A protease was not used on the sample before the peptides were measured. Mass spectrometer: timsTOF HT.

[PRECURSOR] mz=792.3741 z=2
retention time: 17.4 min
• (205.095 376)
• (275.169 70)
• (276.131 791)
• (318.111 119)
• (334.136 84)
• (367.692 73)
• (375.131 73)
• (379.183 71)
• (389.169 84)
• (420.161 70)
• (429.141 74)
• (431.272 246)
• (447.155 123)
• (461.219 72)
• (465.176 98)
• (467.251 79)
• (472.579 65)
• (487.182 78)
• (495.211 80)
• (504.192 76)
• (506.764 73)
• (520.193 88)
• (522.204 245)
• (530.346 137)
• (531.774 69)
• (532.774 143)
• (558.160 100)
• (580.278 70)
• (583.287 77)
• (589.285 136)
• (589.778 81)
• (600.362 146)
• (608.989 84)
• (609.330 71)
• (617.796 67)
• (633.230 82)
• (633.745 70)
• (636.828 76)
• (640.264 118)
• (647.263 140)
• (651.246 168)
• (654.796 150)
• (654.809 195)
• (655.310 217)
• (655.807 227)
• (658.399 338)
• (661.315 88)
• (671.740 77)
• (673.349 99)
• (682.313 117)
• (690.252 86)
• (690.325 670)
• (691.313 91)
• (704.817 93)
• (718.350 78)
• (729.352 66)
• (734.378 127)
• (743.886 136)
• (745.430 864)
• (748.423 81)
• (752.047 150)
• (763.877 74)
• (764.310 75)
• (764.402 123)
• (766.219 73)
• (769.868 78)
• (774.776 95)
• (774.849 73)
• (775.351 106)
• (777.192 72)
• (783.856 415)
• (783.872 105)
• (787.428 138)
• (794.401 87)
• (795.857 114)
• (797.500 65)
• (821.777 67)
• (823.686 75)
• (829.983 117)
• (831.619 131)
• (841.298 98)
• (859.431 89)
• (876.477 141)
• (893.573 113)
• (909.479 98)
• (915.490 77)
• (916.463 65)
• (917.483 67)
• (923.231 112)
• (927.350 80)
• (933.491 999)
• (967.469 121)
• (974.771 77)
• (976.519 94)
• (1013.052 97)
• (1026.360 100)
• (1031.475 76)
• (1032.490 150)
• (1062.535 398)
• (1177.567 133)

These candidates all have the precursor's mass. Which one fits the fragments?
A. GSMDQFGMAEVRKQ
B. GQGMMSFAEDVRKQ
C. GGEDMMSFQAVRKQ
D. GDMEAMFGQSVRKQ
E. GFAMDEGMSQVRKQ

E (GFAMDEGMSQVRKQ). How many b and y ions does each candidate match? 3 for A, 3 for B, 3 for C, 4 for D and 18 for E.

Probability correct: 0.99
Assignments: 205.095 [b(2)], 275.169 [y(2)], 276.131 [b(3)], 318.111 [AMD internal], 389.169 [b(4)-H2O], 431.272 [y(3)], 447.155 [AMDE internal], 467.251 [y(8)²⁺], 504.192 [b(5)-H2O], 522.204 [b(5)], 530.346 [y(4)], 531.774 [y(9)²⁺], 580.278 [y(10)-H2O²⁺], 589.285 [y(10)²⁺], 633.230 [b(6)-H2O], 651.246 [b(6)], 654.809 [y(11)²⁺], 655.310 [y(11)²⁺ isotope], 655.807 [y(11)²⁺ 2nd isotope], 658.399 [y(5)], 690.252 [b(7)-H2O], 690.325 [y(12)²⁺], 745.430 [y(6)], 783.856 [precursor-NH3²⁺], 859.431 [y(7)-NH3], 876.477 [y(7)], 915.490 [y(8)-H2O], 916.463 [y(8)-NH3], 933.491 [y(8)], 1062.535 [y(9)], 1177.567 [y(10)]